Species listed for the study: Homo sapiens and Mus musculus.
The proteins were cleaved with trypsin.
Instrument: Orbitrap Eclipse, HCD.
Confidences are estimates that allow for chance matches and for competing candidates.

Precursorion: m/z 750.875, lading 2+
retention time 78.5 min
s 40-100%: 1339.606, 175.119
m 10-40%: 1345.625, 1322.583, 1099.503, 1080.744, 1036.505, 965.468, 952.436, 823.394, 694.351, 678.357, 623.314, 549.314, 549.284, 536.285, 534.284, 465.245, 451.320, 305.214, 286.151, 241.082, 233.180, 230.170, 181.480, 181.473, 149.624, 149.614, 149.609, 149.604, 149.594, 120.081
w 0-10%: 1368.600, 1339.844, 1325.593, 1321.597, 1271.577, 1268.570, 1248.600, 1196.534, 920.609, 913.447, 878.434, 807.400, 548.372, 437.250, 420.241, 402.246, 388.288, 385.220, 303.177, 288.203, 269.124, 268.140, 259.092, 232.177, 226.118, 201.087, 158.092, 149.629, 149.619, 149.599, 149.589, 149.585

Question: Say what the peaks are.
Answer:
y1 +R: 175.119
y2 +Q: 303.177
y3 +V: 402.246
y4 +F: 549.314
y5 +E: 678.357
y6 +E: 807.400
y7 +A: 878.434
y8 +S: 965.468
y9 +A: 1036.505
b1 +[TMTpro]-C[Carbamidomethyl]: 465.245
b2 +A: 536.285
b3 +S: 623.314
b4 +A: 694.351
b5 +E: 823.394
b6 +E: 952.436
b7 +F: 1099.503
y1-NH3: 158.092
y2-NH3: 286.151
y3-NH3: 385.220
a1: 437.250
immonium F: 120.081
tag ion: 305.214

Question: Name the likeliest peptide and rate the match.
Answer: [TMTpro]-C[Carbamidomethyl]ASAEEFVQR 99%

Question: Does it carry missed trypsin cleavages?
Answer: Zero.